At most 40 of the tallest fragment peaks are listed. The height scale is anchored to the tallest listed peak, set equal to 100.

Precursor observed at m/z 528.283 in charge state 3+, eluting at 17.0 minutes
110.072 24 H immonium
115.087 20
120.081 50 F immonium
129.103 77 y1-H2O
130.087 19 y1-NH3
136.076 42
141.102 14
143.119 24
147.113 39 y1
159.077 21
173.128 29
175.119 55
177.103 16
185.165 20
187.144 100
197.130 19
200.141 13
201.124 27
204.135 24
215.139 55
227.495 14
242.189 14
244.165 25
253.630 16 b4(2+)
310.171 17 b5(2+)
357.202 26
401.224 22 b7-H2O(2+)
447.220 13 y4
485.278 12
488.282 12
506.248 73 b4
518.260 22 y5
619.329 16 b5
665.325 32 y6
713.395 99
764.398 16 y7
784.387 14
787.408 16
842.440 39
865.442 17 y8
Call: RPDHLVTVFAGQDK
Chance of being right: 0.99
Other candidates: none
Modified residues: none; Matched intensity: 38%; Residues the ladder does not order: R1-H4, G11-D13

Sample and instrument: Digestion was done with trypsin. The peptide ions were fragmented by HCD; the mass spectrometer was Q Exactive HF.